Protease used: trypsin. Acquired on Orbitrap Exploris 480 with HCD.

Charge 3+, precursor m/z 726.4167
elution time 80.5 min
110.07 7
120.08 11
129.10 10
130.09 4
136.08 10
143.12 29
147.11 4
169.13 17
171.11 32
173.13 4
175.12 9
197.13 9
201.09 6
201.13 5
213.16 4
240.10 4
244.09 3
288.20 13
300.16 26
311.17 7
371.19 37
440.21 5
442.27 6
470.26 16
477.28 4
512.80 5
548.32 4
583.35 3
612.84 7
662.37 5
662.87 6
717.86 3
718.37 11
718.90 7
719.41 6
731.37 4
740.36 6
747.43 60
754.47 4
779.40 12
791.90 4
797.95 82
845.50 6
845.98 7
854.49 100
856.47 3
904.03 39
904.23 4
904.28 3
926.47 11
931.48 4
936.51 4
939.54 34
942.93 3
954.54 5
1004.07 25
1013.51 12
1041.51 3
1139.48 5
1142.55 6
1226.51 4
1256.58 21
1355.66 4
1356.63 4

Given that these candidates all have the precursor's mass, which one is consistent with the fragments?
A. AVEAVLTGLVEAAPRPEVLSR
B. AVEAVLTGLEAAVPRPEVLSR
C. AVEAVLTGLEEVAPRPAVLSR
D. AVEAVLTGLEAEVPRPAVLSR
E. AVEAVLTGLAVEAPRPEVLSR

Option A, AVEAVLTGLVEAAPRPEVLSR.

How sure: firm, 99%
Peaks accounted for: b9+ = 854.49, y15++ = 797.95, y14++ = 747.43, y17++ = 904.03, b4+ = 371.19, y18++ = 939.54, b2+ = 171.11, a2+ = 143.12, b3+ = 300.16, y19++ = 1004.07, b5+ = 470.26, y1+ = 175.12, y16-NH3++ = 845.98, y11++ = 612.84, y12++ 13C = 662.87, int EA = 201.09, y12++ = 662.37, int LS = 201.13, y9++ = 512.80, y8++ = 477.28, y10++ = 548.32, int VL = 213.16, int LS-CO = 173.13, b6+ = 583.35